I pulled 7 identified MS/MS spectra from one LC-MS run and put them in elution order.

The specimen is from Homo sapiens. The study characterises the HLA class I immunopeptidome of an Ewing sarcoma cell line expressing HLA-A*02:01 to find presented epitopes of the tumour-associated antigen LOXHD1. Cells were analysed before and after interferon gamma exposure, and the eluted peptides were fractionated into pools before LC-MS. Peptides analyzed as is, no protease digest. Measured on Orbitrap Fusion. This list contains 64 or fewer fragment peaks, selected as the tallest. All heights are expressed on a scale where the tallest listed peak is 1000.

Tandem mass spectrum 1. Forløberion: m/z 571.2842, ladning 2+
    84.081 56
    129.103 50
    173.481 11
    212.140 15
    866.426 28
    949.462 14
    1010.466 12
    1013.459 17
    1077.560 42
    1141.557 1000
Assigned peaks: immonium K-NH3 at 84.081 | b2-CH4SO at 212.140 | y8 at 866.426 | y9-CH4SO at 949.462 | b9 at 1010.466 | y9 at 1013.459 | p at 1141.557
Candidate: KM(+15.99)FGAKDSEL
Probability correct: 0.90
Error: +4.7 ppm
Protein match: Sister chromatid cohesion protein PDS5 homolog B (PDS5B, Q9NTI5)
Taxon: Homo sapiens
Measured neutral mass: 1140.554 Da
Residues whose order the peaks leave open: F3-E9

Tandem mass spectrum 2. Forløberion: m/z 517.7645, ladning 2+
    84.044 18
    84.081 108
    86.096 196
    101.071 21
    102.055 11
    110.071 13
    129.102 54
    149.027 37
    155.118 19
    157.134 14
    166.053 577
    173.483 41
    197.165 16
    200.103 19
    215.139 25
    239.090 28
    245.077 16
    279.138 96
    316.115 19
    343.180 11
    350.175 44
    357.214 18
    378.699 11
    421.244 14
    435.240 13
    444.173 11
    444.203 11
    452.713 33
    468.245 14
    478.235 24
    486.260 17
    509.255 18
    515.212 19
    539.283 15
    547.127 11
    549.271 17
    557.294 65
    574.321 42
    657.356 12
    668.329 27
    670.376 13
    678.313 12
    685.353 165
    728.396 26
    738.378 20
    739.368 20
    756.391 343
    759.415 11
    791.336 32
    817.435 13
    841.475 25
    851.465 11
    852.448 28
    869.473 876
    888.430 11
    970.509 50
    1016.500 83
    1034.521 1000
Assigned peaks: immonium E-H2O at 84.044 | immonium K-NH3 at 84.081 | immonium L/I at 86.096 | immonium Q at 101.071 | immonium E at 102.055 | y1 at 166.053 | internal AQ at 200.103 | y2-CH4SO at 215.139 | internal DE at 245.077 | y2 at 279.138 | internal DEA at 316.115 | b6 2+ at 343.180 | y3 at 350.175 | b3 at 357.214 | b7 2+ at 378.699 | b8 2+ at 435.240 | internal DEAQ at 444.173 | b4-H2O at 468.245 | y4 at 478.235 | b4 at 486.260 | p-NH3 2+ at 509.255 | b5-H2O at 539.283 | y5 at 549.271 | b5 at 557.294 | a6 at 657.356 | b6-NH3 at 668.329 | y6 at 678.313 | b6 at 685.353 | a7 at 728.396 | b7-H2O at 738.378 | b7-NH3 at 739.368 | b7 at 756.391 | a8 at 841.475 | b8-H2O at 851.465 | b8-NH3 at 852.448 | b8 at 869.473 | p at 1034.521
Candidate: KLDEAQAIM(+15.99)
Probability correct: 0.99
Error: +2.9 ppm
Protein match: Protein WWC3 (WWC3, Q9ULE0)
Taxon: Homo sapiens
Measured neutral mass: 1033.514 Da
Residues whose order the peaks leave open: K1-D3

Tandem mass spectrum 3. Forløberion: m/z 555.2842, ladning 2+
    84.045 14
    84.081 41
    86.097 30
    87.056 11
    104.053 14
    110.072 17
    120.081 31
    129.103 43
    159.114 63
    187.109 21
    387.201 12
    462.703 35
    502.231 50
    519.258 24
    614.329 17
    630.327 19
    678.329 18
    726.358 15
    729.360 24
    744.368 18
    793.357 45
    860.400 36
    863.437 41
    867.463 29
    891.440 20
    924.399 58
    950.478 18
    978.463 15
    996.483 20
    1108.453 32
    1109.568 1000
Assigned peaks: immonium E-H2O at 84.045 | immonium K-NH3 at 84.081 | immonium L/I at 86.097 | immonium N at 87.056 | immonium F at 120.081 | b3 at 387.201 | b4 at 502.231 | b5 at 630.327 | b6-H2O at 726.358 | b6 at 744.368 | b7 at 891.440 | a8 at 950.478 | b8 at 978.463 | p at 1109.568
Candidate: RTEDKNFSL
Probability correct: 0.90
Error: +2.3 ppm
Protein match: Solute carrier family 15 member 2 (SLC15A2, Q16348)
Taxon: Homo sapiens
Measured neutral mass: 1108.554 Da
Residues whose order the peaks leave open: R1-E3

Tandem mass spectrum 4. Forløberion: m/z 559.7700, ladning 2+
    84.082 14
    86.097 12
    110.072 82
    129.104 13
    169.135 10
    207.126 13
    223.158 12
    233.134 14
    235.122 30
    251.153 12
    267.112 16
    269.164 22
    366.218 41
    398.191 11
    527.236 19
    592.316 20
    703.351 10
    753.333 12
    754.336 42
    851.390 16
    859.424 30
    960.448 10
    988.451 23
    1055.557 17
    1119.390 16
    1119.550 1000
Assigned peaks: immonium L/I at 86.097 | immonium H at 110.072 | a2 at 233.134 | y2-H2O at 251.153 | y2 at 269.164 | y3 at 366.218 | b3 at 398.191 | b4 at 527.236 | y5 at 592.316 | y6-H2O at 703.351 | b6 at 753.333
Candidate: M(+15.99)IHEPEPHI
Probability correct: 0.99
Error: +2.5 ppm
Measured neutral mass: 1117.525 Da
Residues whose order the peaks leave open: M1-H3, P5-E6, H8-I9

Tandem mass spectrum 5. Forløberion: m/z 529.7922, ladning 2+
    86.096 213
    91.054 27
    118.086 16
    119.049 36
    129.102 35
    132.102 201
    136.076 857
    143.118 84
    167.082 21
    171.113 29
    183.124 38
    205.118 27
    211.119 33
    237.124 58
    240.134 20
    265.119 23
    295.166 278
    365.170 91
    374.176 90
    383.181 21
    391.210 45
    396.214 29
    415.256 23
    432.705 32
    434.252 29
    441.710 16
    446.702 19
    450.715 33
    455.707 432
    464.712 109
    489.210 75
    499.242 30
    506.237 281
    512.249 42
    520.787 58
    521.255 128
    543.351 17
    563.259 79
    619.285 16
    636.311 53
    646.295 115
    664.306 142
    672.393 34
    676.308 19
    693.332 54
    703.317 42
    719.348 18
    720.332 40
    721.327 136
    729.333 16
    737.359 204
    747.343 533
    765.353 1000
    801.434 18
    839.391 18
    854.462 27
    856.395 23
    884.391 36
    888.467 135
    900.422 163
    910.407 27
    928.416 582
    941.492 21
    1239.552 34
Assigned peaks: immonium L/I at 86.096 | y1 at 118.086 | a2 at 143.118 | b2 at 171.113 | y2 at 205.118 | b3-H2O at 240.134 | y4 at 415.256 | p-H2O 2+ at 520.787 | y5 at 543.351 | y6 at 672.393 | y7 at 801.434 | b8 at 854.462 | y8 at 888.467 | b9 at 941.492
Candidate: GLSEEKPLSV
Probability correct: 0.90
Error: +4.1 ppm
Protein match: Transmembrane protein 161A (TMEM161A, Q9NX61)
Taxon: Homo sapiens
Measured neutral mass: 1057.570 Da
Residues whose order the peaks leave open: G1-L2, P7-L8
Probable co-eluting peptide: RAYDGTTYL, 2+, precursor 530.26. Ions: y1 at 132.102 | y2 at 295.166 | b3 at 391.210 | y3 at 396.214 | b4 at 506.237 | b5 at 563.259 | b6 at 664.306 | b7 at 765.353 | b8 at 928.416

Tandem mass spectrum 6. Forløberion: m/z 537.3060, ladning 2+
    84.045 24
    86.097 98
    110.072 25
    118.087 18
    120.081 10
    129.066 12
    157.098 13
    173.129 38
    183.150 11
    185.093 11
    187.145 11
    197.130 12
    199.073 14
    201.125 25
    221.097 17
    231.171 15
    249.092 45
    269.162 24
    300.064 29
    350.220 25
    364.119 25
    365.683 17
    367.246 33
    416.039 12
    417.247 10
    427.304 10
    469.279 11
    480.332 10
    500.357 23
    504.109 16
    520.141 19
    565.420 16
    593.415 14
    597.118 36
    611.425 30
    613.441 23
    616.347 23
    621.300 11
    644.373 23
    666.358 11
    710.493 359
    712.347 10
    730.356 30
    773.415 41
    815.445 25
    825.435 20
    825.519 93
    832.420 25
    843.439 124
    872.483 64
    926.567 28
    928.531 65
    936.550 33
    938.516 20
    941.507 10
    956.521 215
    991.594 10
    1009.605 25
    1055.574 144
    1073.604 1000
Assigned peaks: immonium L/I at 86.097 | y1 at 118.087 | b2-CH4SO at 185.093 | a2 at 221.097 | y2 at 231.171 | b2 at 249.092 | b3 at 364.119 | b6 2+ at 365.683 | internal PIR at 367.246 | internal PIRI at 480.332 | y4 at 500.357 | internal PIRIL at 593.415 | y5 at 613.441 | b6-CH4SO at 666.358 | y6 at 710.493 | b6-H2O at 712.347 | b6 at 730.356 | a7 at 815.445 | b7-H2O at 825.435 | y7 at 825.519 | b7 at 843.439 | y8 at 926.567 | a8 at 928.531 | b8-H2O at 938.516 | b8 at 956.521 | p at 1073.604
Candidate: M(+15.99)TDPIRILV
Probability correct: 0.99
Error: +2.2 ppm
Protein match: Eukaryotic initiation factor 4A-III (EIF4A3, P38919)
Taxon: Homo sapiens
Measured neutral mass: 1072.597 Da
Residues whose order the peaks leave open: none
Probable co-eluting peptide: SLVENIERL, 2+, precursor 536.80. Ions: b2 at 201.125 | y3 at 417.247 | y5 at 644.373 | y6 at 773.415 | y7 at 872.483 | b8 at 941.507

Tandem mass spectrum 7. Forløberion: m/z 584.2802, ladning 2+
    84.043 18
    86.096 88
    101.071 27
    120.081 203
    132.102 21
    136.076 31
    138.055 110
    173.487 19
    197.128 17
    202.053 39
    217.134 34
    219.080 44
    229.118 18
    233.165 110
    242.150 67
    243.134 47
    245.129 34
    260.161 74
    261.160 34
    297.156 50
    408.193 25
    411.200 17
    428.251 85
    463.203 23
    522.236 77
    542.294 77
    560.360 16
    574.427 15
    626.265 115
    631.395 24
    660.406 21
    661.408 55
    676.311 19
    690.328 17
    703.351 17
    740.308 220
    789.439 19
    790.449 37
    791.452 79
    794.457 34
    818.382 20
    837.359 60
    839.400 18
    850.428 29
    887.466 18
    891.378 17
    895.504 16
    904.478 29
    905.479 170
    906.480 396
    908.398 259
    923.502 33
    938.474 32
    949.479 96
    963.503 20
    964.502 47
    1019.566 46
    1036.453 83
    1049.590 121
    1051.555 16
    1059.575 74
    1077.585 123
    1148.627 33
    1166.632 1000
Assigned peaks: immonium Q-NH3 at 84.043 | immonium L/I at 86.096 | immonium Q at 101.071 | immonium F at 120.081 | y1 at 132.102 | immonium Y at 136.076 | b2 at 219.080 | y2-H2O at 242.150 | y2-NH3 at 243.134 | y2 at 260.161 | internal PAQ at 297.156 | internal PFY at 408.193 | internal NPAQ at 411.200 | y4 at 428.251 | b4 at 463.203 | internal PFYN at 522.236 | y5 at 542.294 | b5 at 626.265 | b6-CH4SO at 676.311 | internal PFYNPA at 690.328 | b6 at 740.308 | b7 at 837.359 | b8-NH3 at 891.378 | b8 at 908.398 | y8 at 949.479 | b9 at 1036.453
Candidate: AM(+15.99)PFYNPAQL
Probability correct: 0.99
Error: +2.4 ppm
Protein match: Protein transport protein Sec16A (SEC16A, O15027)
Taxon: Homo sapiens
Measured neutral mass: 1166.546 Da
Residues whose order the peaks leave open: A1-M2, P3-F4